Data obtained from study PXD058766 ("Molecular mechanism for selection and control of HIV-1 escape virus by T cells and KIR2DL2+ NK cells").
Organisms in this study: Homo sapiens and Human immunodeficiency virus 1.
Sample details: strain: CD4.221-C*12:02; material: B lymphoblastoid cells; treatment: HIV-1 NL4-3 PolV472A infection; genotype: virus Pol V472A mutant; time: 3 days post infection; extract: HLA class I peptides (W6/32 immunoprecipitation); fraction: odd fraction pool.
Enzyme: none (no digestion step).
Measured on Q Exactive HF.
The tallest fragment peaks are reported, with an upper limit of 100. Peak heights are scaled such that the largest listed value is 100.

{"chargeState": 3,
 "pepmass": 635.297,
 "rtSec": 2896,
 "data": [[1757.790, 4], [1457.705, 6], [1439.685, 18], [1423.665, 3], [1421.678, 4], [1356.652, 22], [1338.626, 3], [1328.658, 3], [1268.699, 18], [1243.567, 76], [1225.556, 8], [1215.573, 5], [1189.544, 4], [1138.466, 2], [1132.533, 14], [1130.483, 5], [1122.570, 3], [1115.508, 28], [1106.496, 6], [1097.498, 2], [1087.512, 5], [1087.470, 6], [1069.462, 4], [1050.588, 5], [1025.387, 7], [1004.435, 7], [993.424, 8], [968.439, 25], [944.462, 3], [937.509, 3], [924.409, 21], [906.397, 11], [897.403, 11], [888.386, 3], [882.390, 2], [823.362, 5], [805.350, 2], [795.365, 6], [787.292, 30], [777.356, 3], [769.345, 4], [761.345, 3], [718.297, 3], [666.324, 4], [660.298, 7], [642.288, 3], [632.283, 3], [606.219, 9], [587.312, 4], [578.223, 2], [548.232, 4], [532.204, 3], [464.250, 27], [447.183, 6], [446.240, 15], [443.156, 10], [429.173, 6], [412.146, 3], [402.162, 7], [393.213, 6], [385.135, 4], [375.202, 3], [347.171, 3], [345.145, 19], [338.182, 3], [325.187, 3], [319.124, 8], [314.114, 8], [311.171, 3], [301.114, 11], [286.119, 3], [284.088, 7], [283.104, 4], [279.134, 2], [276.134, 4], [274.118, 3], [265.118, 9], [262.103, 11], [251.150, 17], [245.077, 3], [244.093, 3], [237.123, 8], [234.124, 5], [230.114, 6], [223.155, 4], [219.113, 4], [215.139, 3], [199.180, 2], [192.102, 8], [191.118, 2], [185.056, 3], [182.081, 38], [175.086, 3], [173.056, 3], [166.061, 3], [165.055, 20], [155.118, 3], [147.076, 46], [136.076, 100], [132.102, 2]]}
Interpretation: LHSMYHGAAFQLTQGDQ
Estimated probability: 99%
Modified residues: none
Molecular formula: C83H122N24O26S
Bond coverage: 13 of 16
Protein: Lymphotoxin-alpha (LTA, P01374)
Position in protein: 164-180
Species: Homo sapiens
Neutral mass: 1902.869 Da
Ion assignments:
imm(Y) 136.076
b11 1243.567
y1 147.076
b10 1115.508
b9 968.439
b12 1356.652
b13-H2O 1439.685
b2 251.150
b8 897.403
y2 262.103
y3-H2O 301.114
b11-H2O 1225.556
y3 319.124
internal TQGD 402.162
y4-H2O 429.173
y4 447.183
b13 1457.705
internal TQ 230.114
a11 1215.573
a10 1087.512
internal AF 219.113
y5 548.232
b6 769.345
a2 223.155
internal FQ 276.134
internal GD 173.056
b3 338.182
y2-NH3 245.077
y2-H2O 244.093
a12 1328.658
internal LT 215.139
b5 632.283
internal AFQ 347.171
internal AF-CO 191.118
b10-H2O 1097.498